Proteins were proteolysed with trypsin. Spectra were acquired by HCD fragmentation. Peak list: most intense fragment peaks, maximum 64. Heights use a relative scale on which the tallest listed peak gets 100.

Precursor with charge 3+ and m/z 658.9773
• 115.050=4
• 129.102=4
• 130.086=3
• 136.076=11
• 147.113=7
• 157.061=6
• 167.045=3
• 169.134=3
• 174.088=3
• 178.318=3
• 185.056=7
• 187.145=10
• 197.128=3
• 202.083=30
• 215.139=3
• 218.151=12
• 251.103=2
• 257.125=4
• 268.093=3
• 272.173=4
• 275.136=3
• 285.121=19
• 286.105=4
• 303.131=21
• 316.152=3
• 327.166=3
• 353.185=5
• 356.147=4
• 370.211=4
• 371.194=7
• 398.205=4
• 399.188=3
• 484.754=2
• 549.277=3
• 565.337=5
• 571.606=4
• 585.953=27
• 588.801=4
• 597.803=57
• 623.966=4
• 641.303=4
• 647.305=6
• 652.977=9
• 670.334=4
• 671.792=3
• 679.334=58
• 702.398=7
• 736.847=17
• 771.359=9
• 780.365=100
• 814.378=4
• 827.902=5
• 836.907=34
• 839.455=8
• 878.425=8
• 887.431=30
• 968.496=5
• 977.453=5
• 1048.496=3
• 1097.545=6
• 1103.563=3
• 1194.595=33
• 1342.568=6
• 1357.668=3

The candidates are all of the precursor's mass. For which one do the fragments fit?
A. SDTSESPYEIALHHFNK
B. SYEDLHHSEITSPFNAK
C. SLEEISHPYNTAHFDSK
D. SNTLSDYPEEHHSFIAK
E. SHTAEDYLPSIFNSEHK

D; SNTLSDYPEEHHSFIAK. Ion types: b and y; matched: 1 for A, 3 for B, 1 for C, 19 for D and 1 for E.

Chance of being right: 99%
Matched peaks: 129.102: y1-H2O; 130.086: y1-NH3; 136.076: imm. Y; 147.113: y1; 174.088: a2; 185.056: b2-NH3; 187.145: internal TL-CO; 197.128: internal TL-H2O; 202.083: b2; 215.139: internal TL; 218.151: y2; 275.136: a3; 285.121: b3-H2O; 286.105: b3-NH3; 303.131: b3; 316.152: internal LSD; 356.147: internal PEE; 398.205: b4-H2O; 399.188: b4-NH3; 484.754: y8^2; 549.277: y9^2; 565.337: y5; 588.801: y10-H2O^2; 597.803: y10^2; 652.977: precursor-H2O^3; 670.334: y11-H2O^2; 679.334: y11^2; 702.398: y6; 736.847: y12^2; 771.359: y13-H2O^2; 780.365: y13^2; 827.902: y14-H2O^2; 836.907: y14^2; 839.455: y7; 878.425: y15-H2O^2; 887.431: y15^2; 968.496: y8; 1097.545: y9; 1194.595: y10; 1357.668: y11